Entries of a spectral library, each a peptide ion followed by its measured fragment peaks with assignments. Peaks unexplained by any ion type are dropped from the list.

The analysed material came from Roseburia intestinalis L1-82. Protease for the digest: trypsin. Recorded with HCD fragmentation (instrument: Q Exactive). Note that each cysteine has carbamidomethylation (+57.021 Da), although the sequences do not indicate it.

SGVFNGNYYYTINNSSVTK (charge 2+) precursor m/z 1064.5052
147.113  15 [y1+]; 172.071  11 [int(NG)]; 226.118  9 [b3-H2O+]; 229.093  12 [int(NN)]; 230.149  12 [y2-H2O+];
244.129  93 [b3+]; 248.160  48 [y2+]; 262.118  36 [int(FN)]; 286.114  17 [int(NGN)]; 299.138  11 [int(YY-CO)];
319.139  15 [int(FNG)]; 327.133  9 [int(YY)]; 335.135  13 [int(GNY)]; 347.228  17 [y3+]; 391.197  10 [b4+];
434.260  30 [y4+]; 449.177  15 [int(NGNY)]; 488.213  23 [b5-NH3+]; 505.241  9 [b5+]; 521.292  32 [y5+];
545.235  33 [b6-NH3+]; 562.261  12 [b6+]; 635.335  32 [y6+]; 659.278  22 [b7-NH3+]; 732.353  13 [y7-NH3+];
749.378  100 [y7+]; 822.342  18 [b8-NH3+]; 839.367  11 [b8+]; 862.462  42 [y8+]; 963.510  83 [y9+];
1126.573  97 [y10+]; 1272.618  11 [y11-NH3+]; 1289.637  85 [y11+]; 1452.701  40 [y12+]; 1566.739  14 [y13+];
1567.748  15 [y13+ iso1]; 1606.748  9 [y14-NH3+]; 1623.765  22 [y14+]; 1624.769  32 [y14+ iso1]; 1737.800  15 [y15+];
1738.810  19 [y15+ iso1]
P(correct): 0.99

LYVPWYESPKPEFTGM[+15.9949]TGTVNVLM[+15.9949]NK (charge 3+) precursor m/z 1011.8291
214.118  3 [int(VN)]; 226.155  18 [int(PK)]; 227.102  5 [int(PE)]; 244.129  3 [y2-NH3+]; 249.159  84 [a2+];
256.144  29 [int(PW-CO)]; 261.155  12 [y2+]; 277.154  100 [b2+]; 284.139  46 [int(PW)]; 293.112  3 [int(YE)];
313.186  8 [int(SPK)]; 344.192  6 [y3-CH4SO+]; 374.170  3 [int(PEF)]; 376.222  7 [b3+]; 408.191  17 [y3+];
447.202  14 [int(PWY)]; 457.277  6 [y4-CH4SO+]; 521.275  16 [y4+]; 576.244  10 [int(PWYE)]; 620.345  6 [y5+];
663.276  11 [int(PWYES)]; 670.391  5 [y6-CH4SO+]; 734.385  12 [y6+]; 833.458  5 [y7+]; 885.923  3 [y16++];
927.526  4 [y9-CH4SO+]; 934.504  5 [y8+]; 991.526  10 [y9+]; 998.498  3 [y18++]; 1010.016  3 [y19-CH4SO++];
1020.472  3 [b8-H2O+]; 1028.575  4 [y10-CH4SO+]; 1042.011  4 [y19++]; 1092.574  7 [y10+]; 1106.535  3 [y20++];
1156.066  6 [y21-CH4SO++]; 1188.064  7 [y21++]; 1281.111  3 [y22++]; 1281.608  5 [y22++ iso1]; 1296.627  4 [y12+];
1297.633  17 [y23-CH4SO++]; 1329.632  12 [y23++]; 1706.846  6 [y16-CH4SO+]; 1770.843  5 [y16+]
P(correct): 0.99

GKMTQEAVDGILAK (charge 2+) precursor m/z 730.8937
101.071  4 [Imm-Q]; 104.053  6 [Imm-M]; 129.102  100 [y1-H2O+]; 130.086  16 [y1-NH3+]; 147.113  30 [y1+];
168.113  2 [b2-H2O+]; 169.097  8 [b2-NH3+]; 185.128  3 [int(LA)]; 186.124  64 [b2+]; 200.139  6 [y2-H2O+];
201.123  4 [y2-NH3+]; 218.150  38 [y2+]; 230.113  6 [int(TQ)]; 233.095  4 [int(MT)]; 258.108  3 [int(QE)];
284.197  3 [int(GIL)]; 286.139  3 [int(AVD)]; 299.154  17 [b3-H2O+]; 317.164  20 [b3+]; 329.145  2 [int(QEA)];
331.234  24 [y3+]; 400.201  3 [b4-H2O+]; 418.212  8 [b4+]; 430.193  2 [int(TQEA)]; 490.197  2 [int(MTQE)];
501.340  21 [y5+]; 546.271  3 [b5+]; 616.367  13 [y6+]; 657.298  3 [b6-H2O+]; 675.311  3 [b6+];
715.436  6 [y7+]; 746.345  4 [b7+]; 786.471  14 [y8+]; 845.416  3 [b8+]; 897.500  3 [y9-H2O+];
915.517  14 [y9+]; 960.440  3 [b9+]; 1017.466  6 [b10+]; 1026.552  4 [y10-NH3+]; 1043.573  9 [y10+];
1130.551  9 [b11+]; 1144.621  16 [y11+]; 1243.630  3 [b12+]; 1275.659  12 [y12+]
P(correct): 0.99

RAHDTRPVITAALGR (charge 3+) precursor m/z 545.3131
157.108  4 [y1-H2O+]; 158.092  5 [y1-NH3+]; 169.133  5 [int(PV-CO)]; 175.119  13 [y1+]; 197.128  4 [int(PV)];
211.119  3 [b2-NH3+]; 215.114  4 [y2-NH3+]; 258.156  5 [int(TR)]; 360.680  2 [b6-NH3++]; 365.204  1 [b3+];
369.193  11 [b6++]; 409.208  1 [b7-NH3++]; 449.280  4 [y9++]; 458.743  1 [b8-NH3++]; 463.205  6 [b4-NH3+];
480.231  68 [b4+]; 487.299  2 [y5+]; 527.330  1 [y10++]; 539.638  11 [prec-NH3+++]; 568.849  2 [y11-H2O++];
577.854  100 [y11++]; 588.346  10 [y6+]; 645.357  7 [b12++]; 701.431  6 [y7+]; 701.899  3 [b13++];
703.896  3 [y13++]; 720.353  4 [b6-NH3+]; 730.409  4 [b14++]; 739.413  8 [y14++]; 897.551  21 [y9+]
P(correct): 0.99

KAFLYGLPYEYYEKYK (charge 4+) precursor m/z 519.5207
147.113  19 [y1+]; 200.139  8 [b2+]; 292.165  11 [y2-H2O+]; 310.176  33 [y2+]; 329.197  11 [b3-H2O+];
334.176  7 [int(LYG)]; 347.207  12 [b3+]; 390.165  48 [int(PYE)]; 403.197  7 [int(YEK-H2O)]; 421.207  13 [int(YEK)];
428.205  23 [y9+++]; 432.297  10 [a4+]; 438.166  7 [int(YEY-H2O)]; 438.271  24 [y3+]; 456.176  21 [int(YEY)];
460.291  51 [b4+]; 481.245  9 [int(FLYG)]; 502.740  10 [y7-H2O++]; 549.304  8 [y4-H2O+]; 553.230  18 [int(PYEY)];
567.319  15 [y4+]; 584.274  9 [y8-H2O++]; 593.277  15 [y8++]; 623.356  6 [b5+]; 641.803  63 [y9++];
652.381  22 [a6+]; 662.366  17 [b6-H2O+]; 680.376  100 [b6+]; 730.376  30 [y5+]; 793.460  13 [b7+];
893.440  37 [y6+]; 1004.471  6 [y7-H2O+]; 1022.483  49 [y7+]; 1185.545  37 [y8+]
P(correct): 0.99